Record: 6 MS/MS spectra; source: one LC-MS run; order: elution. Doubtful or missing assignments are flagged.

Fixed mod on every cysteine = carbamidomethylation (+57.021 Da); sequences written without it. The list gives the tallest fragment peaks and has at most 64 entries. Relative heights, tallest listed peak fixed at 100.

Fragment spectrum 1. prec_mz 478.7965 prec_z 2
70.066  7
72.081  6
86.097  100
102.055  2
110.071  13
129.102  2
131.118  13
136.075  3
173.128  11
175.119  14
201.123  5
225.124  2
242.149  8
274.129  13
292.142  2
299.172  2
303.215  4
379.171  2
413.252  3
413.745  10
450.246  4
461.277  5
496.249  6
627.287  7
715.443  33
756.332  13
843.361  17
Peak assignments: 175.119 y1 +R, 303.215 y2 +K, 715.443 y6, 242.149 b2 +LQ, 299.172 b3 +G, 413.252 y7-H2O++, 413.745 y7-NH3++, 225.124 b2-NH3, 86.097 immonium L/I, 102.055 immonium E
Likeliest peptide: LQGLLEKR - 0.50
Likely interfering peptide: ISEMASYR [z=2] - 201.123 b2, 496.249 y4, 627.287 y5, 756.332 y6, 843.361 y7

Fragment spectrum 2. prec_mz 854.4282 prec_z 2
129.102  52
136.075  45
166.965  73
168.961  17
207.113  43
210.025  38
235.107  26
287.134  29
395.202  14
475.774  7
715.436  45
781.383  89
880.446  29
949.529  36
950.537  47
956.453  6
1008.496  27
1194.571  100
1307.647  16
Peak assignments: 395.202 y3 +GYR, 781.383 y7, 880.446 y8 +V, 1008.496 y9 +Q, 1194.571 y11 +GE, 1307.647 y12 +L, 136.075 immonium Y
Likeliest peptide: LASELGEQVGETVGYR - 0.90
Chemical formula: C73H118N20O27; Error: -3.3 ppm; Share of listed intensity explained: 43%

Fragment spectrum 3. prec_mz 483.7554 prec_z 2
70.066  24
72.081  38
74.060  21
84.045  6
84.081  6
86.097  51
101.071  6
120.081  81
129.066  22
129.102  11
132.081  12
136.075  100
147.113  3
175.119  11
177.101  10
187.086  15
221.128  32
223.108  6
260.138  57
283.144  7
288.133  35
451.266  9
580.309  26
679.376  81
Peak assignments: 175.119 y1 +R, 451.266 y3 +YL, 580.309 y4 +E, 679.376 y5 +V, 288.133 b2 +TW, 74.060 a1, 260.138 a2, 72.081 immonium V, 84.045 immonium E-H2O, 86.097 immonium L/I, 136.075 immonium Y
Likeliest peptide: TWVEYLR - 0.75

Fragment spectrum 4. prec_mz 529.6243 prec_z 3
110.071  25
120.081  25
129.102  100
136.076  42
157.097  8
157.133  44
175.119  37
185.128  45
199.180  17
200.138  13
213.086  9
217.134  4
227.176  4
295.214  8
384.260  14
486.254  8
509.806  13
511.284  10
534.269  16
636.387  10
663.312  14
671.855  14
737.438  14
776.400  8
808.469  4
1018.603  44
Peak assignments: 175.119 y1 +R, 534.269 y4 +EMV, 663.312 y5 +E, 776.400 y6 +L, 227.176 b2 +IL, 199.180 a2
Likeliest peptide: ILAATNLNLEEMVR - 0.90
Chemical formula: C68H119N19O22S; Error: +0.8 ppm; Share of listed intensity explained: 17%

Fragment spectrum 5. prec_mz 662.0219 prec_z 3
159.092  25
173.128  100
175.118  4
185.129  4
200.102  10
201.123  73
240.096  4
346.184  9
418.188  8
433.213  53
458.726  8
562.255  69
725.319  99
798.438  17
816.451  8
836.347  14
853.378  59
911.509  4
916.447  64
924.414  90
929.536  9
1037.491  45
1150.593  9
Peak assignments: none made
Likeliest peptide: no peptide assigned

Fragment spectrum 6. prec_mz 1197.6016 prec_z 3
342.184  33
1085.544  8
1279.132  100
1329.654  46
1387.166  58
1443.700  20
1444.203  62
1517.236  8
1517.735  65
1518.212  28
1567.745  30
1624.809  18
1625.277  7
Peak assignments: none made
Likeliest peptide: no confident match

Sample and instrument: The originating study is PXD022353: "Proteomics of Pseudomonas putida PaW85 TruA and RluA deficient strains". Sample source (organism): Pseudomonas putida KT2440. Experimental condition: strain: PaW85 (KT2440 isogenic); material: whole cells; genotype: truA deletion; medium: M9 glucose + casamino acids; time: mid-log phase. Enzymatic digestion was performed using trypsin. Which instrument? LTQ Orbitrap XL.